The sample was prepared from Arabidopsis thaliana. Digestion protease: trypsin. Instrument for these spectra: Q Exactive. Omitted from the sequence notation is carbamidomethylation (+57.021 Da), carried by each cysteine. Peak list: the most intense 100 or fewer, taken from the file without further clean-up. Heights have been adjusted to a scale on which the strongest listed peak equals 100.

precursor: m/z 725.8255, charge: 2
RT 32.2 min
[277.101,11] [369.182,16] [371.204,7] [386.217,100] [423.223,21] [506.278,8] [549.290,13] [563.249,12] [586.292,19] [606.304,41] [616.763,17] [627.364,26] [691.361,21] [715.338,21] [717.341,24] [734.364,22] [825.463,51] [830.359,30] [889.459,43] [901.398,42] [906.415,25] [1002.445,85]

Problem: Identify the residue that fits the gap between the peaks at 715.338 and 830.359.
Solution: That is a gap of 115.021, so it matches aspartate (D) (residue mass 115.027).

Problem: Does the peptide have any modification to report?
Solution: Yes, list oxidation on M4.

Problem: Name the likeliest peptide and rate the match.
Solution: LSTM[Oxidation]TADEYFEK
Confidence in the match: 99%
Competing matches: none found

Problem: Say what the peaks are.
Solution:
- 423.223: y3
- 586.292: y4
- 616.763: y10-18^2
- 715.338: y5
- 830.359: y6
- 901.398: y7
- 1002.445: y8